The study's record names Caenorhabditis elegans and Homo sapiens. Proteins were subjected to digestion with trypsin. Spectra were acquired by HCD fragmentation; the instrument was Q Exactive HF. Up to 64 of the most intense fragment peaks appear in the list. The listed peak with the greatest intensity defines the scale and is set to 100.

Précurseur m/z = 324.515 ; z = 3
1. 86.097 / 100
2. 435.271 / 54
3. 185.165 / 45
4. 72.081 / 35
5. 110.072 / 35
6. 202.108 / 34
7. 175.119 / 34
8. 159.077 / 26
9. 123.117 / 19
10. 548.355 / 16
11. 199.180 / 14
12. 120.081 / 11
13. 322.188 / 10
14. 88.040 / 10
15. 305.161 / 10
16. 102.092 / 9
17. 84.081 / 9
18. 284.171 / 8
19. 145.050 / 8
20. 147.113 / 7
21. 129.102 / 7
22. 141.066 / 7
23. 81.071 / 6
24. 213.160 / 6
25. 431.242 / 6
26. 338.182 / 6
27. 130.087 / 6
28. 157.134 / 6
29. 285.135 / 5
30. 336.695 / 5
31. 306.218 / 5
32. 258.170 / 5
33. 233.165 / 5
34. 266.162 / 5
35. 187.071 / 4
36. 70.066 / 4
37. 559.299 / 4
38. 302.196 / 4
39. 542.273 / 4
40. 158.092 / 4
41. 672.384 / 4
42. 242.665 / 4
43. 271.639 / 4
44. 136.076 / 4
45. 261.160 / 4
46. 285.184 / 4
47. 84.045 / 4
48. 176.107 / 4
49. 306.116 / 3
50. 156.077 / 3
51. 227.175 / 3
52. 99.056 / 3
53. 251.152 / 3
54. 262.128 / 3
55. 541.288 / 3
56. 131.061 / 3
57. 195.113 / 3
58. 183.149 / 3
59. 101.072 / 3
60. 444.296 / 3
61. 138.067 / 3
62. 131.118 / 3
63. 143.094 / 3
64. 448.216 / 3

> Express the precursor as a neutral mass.
Evaluating 3 × (m/z − 1.00728) gives 970.523 Da.

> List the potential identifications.
DALLQFHK (confidence 0.99)

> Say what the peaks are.
  84.045 immonium Q-NH3
  84.081 immonium K-NH3
  86.097 immonium L/I
  88.040 a1
  101.072 immonium Q
  110.072 immonium H
  120.081 immonium F
  129.102 y1-H2O
  130.087 y1-NH3
  147.113 y1
  159.077 a2
  187.071 b2
  266.162 y2-H2O
  271.639 y4-NH3++
  284.171 y2
  336.695 y5++
  431.242 y3
  541.288 y4-H2O
  542.273 y4-NH3
  559.299 y4
  672.384 y5

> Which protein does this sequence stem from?
Insulin-degrading enzyme (CELE_F44E7.4, O16249, Caenorhabditis elegans), residues 260 to 267; the same sequence is also encoded elsewhere (other genes: 1).

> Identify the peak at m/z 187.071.
m/z 187.071 = b2; the first 2 residues (DA), charge 1+.